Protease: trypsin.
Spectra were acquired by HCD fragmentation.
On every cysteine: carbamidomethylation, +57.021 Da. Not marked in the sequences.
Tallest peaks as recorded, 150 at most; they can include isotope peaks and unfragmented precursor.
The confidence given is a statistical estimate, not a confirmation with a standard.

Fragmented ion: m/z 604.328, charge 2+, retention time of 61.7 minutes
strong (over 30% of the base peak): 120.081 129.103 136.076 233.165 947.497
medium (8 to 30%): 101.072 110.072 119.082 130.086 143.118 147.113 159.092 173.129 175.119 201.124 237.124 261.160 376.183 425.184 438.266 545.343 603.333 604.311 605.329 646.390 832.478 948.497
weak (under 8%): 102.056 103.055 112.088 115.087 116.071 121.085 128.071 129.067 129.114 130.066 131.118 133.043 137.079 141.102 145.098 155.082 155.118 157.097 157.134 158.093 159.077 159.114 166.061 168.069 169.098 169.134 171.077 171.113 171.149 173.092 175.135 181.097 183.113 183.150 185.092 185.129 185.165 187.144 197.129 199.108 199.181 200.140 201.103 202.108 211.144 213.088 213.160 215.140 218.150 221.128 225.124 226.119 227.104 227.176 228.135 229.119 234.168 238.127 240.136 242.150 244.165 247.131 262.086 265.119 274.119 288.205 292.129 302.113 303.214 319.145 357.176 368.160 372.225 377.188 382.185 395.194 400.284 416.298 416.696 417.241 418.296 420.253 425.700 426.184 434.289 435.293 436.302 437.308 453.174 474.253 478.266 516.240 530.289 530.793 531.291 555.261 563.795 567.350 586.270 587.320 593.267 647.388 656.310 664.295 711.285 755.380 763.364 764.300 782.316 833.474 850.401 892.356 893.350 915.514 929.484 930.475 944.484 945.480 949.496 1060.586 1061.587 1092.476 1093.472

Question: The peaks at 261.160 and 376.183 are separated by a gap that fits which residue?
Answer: The gap equals 115.023 and corresponds to aspartate (D), which has a residue mass of 115.027.

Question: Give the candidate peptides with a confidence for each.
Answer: FLDWTELKR [very high]

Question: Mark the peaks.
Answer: 102.056 is immonium E | 112.088 is immonium R-NH3 | 120.081 is immonium F | 121.085 is immonium F iso1 | 129.114 is immonium R | 158.093 is y1-NH3+ | 159.092 is immonium W | 175.119 is y1+ | 201.124 is internal-LD-CO | 229.119 is internal-LD | 233.165 is a2+ | 234.168 is a2+ iso1 | 261.160 is b2+ | 274.119 is internal-DW-CO | 302.113 is internal-DW | 303.214 is y2+ | 376.183 is b3+ | 377.188 is b3+ iso1 | 416.298 is y3+ | 474.253 is y7++ | 545.343 is y4+ | 646.390 is y5+ | 647.388 is y5+ iso1 | 832.478 is y6+ | 833.474 is y6+ iso1 | 929.484 is y7-H2O+ | 930.475 is y7-NH3+ | 947.497 is y7+ | 948.497 is y7+ iso1 | 949.496 is y7+ iso2 | 1060.586 is y8+ | 1061.587 is y8+ iso1

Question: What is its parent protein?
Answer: Supervillin (SVIL, O95425), residues 1679 to 1687.

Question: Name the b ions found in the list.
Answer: b2 and b3.